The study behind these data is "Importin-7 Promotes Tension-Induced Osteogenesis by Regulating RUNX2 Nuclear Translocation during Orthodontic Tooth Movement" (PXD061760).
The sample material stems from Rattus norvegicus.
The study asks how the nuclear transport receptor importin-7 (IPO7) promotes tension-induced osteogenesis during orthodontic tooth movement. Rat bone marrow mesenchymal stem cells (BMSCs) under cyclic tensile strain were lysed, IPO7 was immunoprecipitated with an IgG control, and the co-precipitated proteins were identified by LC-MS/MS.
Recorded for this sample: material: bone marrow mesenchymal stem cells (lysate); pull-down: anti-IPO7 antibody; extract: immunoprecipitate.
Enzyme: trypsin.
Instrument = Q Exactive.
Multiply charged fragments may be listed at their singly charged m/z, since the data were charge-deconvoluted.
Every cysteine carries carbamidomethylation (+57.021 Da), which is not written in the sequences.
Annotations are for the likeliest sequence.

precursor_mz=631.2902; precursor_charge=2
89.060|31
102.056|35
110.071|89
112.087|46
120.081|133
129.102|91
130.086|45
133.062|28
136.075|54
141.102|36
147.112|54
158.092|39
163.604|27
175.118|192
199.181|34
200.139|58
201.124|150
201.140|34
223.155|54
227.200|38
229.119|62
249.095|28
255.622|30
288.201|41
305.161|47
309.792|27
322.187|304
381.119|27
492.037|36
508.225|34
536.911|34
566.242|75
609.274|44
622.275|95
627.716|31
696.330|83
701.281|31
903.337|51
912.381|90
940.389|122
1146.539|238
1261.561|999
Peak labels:
175.118,y(1)
322.187,y(2)
696.330,y(6)
1146.539,y(10)
229.119,b(2)
566.242,b(5)
940.389,b(9)
158.092,y(1)-NH3
305.161,y(2)-NH3
903.337,y(8)-NH3
508.225,y(9)-H2O++
201.124,a(2)
622.275,prec-H2O++
1261.561,prec
102.056,immonium E
112.087,immonium R-NH3
120.081,immonium F
Peptide candidates: {"DIISDTSGEFR, carrying a sodium ion in place of a proton (+21.982 Da) at an undetermined site": "90%"}
From protein: Annexin A2 (Anxa2, Q07936); Position in protein: 158-168; Species: Rattus norvegicus